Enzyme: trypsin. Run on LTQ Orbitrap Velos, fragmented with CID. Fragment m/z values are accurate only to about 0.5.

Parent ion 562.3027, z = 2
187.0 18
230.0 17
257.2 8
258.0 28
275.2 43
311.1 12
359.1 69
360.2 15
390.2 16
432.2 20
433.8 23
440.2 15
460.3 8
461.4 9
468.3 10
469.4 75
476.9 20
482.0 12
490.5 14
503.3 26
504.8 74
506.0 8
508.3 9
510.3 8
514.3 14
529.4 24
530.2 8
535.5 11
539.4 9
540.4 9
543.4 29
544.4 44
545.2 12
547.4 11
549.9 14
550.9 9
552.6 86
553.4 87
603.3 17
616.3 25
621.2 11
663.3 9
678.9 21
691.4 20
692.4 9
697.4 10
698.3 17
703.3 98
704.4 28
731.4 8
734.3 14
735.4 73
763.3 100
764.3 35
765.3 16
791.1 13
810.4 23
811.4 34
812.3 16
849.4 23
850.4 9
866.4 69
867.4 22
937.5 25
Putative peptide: DAAYSIIDKK
ID confidence: secure, 99%
Could also be: none in contention
Molecular formula: C50H82N12O17
Mass error: -1.1 ppm
Measured neutral mass: 1122.591 Da
Order not shown by the fragments: none
Fragment annotation: 275.2 y(2) | 390.2 y(3) | 503.3 y(4) | 616.3 y(5) | 703.3 y(6) | 866.4 y(7) | 433.8 y(7)^2 | 937.5 y(8) | 469.4 y(8)^2 | 504.8 y(9)^2 | 187.0 b(2) | 258.0 b(3) | 508.3 b(5) | 621.2 b(6) | 734.3 b(7) | 849.4 b(8) | 257.2 y(2)-18 | 603.3 b(6)-18 | 230.0 a(3) | 553.4 precursor-18^2 | 704.4 y(6) 13C | 850.4 b(8) 13C | 867.4 y(7) 13C